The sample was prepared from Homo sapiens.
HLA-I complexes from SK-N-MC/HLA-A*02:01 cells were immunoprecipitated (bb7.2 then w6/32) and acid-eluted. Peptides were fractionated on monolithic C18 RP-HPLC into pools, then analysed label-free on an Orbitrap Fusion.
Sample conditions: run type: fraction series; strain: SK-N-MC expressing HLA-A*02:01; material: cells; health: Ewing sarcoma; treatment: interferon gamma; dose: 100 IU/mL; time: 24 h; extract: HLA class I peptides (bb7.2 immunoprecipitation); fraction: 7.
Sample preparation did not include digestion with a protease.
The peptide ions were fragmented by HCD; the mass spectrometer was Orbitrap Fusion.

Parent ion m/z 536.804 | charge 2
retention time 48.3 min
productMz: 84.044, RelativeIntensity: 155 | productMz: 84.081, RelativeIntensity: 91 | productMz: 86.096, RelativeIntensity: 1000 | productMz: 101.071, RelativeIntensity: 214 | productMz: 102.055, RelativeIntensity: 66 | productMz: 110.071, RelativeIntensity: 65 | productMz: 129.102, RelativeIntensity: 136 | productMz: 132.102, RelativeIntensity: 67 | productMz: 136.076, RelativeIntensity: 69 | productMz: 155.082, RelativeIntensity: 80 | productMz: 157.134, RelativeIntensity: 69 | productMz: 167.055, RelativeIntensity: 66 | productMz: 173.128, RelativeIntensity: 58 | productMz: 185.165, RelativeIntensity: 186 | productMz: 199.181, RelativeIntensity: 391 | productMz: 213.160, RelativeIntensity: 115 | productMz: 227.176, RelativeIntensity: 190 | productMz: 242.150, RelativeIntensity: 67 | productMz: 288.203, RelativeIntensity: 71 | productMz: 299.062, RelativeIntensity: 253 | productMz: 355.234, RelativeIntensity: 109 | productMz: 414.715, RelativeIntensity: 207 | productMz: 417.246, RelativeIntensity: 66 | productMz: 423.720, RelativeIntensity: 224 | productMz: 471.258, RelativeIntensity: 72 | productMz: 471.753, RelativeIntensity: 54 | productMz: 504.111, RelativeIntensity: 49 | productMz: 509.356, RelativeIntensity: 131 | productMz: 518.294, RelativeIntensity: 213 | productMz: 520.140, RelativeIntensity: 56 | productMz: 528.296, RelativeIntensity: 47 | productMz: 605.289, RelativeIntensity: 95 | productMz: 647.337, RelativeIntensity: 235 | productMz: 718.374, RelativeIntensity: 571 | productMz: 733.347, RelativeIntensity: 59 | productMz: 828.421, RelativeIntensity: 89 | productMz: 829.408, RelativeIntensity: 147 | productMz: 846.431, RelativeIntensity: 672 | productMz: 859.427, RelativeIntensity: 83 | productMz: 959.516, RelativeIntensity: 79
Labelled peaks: 86.10 -> L/I immonium, 846.43 -> y7, 718.37 -> y6, 199.18 -> a2, 647.34 -> y5, 423.72 -> y7^2, 101.07 -> Q immonium, 518.29 -> y4, 414.72 -> y7-18^2, 227.18 -> b2, 84.04 -> E-18 immonium, 829.41 -> y7-17, 355.23 -> b3, 828.42 -> y7-18, 959.52 -> y8, 471.26 -> b8^2, 288.20 -> y2, 132.10 -> y1, 242.15 -> LQ internal, 417.25 -> y3, 102.06 -> E immonium, 471.75 -> y8-17^2, 528.30 -> prec-17^2
Top candidate: LLQAETERL
Reliability: 99%
Intensity explained: 75% | Neutral mass: 1071.593 Da | Stretches of unproven order: none